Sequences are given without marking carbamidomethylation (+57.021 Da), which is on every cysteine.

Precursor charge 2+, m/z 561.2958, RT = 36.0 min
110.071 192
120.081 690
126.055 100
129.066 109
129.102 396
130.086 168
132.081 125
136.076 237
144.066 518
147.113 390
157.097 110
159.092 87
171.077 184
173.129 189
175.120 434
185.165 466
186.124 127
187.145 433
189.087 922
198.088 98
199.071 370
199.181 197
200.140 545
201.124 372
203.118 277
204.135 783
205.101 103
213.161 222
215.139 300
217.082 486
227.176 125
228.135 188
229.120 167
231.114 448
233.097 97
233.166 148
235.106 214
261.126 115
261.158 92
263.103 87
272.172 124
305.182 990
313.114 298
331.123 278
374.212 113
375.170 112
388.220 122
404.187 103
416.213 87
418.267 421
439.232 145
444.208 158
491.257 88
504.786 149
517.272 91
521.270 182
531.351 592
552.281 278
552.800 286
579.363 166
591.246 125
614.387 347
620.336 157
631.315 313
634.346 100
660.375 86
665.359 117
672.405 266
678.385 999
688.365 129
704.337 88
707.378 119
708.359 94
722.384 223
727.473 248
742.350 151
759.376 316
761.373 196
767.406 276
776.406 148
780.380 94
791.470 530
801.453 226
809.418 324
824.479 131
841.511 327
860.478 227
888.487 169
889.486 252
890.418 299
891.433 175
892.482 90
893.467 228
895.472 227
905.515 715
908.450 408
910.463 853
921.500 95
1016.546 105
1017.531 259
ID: DTNLM[+15.9949]LLTGK
Match probability: 99%
PTMs: oxidation on M5
Formula: C47H84N12O17S
Theoretical neutral mass: 1120.5798 Da
Mass error: -2.5 ppm
Explained intensity: 39%
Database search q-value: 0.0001
Precursor neutral mass: 1120.577 Da
Residues the ladder does not order: D1-T2
Peak annotations: y1 147.113; y2 204.135; y3 305.182; y4 418.267; y5 531.351; y6 678.385; y7 791.470; y8 905.515; b2 217.082; b3 331.123; b4 444.208; b5 591.246; b6 704.337; y1-H2O 129.102; y1-NH3 130.086; y2-H2O 186.124; y6-CH4SO 614.387; y6-H2O 660.375; y7-CH4SO 727.473; y8-CH4SO 841.511; y8-NH3 888.487; b2-H2O 199.071; b3-H2O 313.114; a2 189.087; a4 416.213; int. LM[+15.9949]L 374.212; int. NLM[+15.9949] 375.170

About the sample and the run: The sample was obtained from Scophthalmus maximus. The digesting enzyme was trypsin. Data were collected with HCD fragmentation on Q Exactive HF.